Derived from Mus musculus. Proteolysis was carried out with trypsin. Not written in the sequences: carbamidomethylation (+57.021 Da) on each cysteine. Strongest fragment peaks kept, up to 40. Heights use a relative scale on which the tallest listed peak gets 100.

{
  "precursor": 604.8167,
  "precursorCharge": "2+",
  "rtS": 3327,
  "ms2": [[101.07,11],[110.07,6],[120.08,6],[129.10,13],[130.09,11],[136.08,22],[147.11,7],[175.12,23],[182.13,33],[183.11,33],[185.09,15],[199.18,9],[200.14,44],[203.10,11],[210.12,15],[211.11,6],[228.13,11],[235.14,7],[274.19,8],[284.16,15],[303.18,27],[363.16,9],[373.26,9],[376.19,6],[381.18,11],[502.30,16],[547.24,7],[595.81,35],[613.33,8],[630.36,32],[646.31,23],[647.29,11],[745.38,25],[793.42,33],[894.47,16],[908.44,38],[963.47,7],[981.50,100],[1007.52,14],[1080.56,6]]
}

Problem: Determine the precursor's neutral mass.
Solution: 1207.619 Da = 2 × (m/z − 1.00728).

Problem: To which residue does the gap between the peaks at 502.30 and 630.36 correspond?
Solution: A gap of 128.06 fits glutamine (Q), residue mass 128.06.

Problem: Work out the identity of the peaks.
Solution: 175.12 y1 +R, 274.19 y2 +V, 373.26 y3 +V, 502.30 y4 +E, 630.36 y5 +Q, 793.42 y6 +Y, 894.47 y7 +T, 981.50 y8 +S, 228.13 b2 +QV, 613.33 y5-NH3, 210.12 b2-H2O, 211.11 b2-NH3, 101.07 a1, 200.14 a2, 595.81 prec-H2O²⁺, 136.08 Y immonium

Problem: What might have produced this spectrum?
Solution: QVSTYQEVVR
Confidence: 99%
Probable co-eluting peptide: TTVYVVEDQR (2+, m/z 605.31): 203.10 b2, 303.18 y2, 646.31 y5, 745.38 y6, 908.44 y7, 1007.52 y8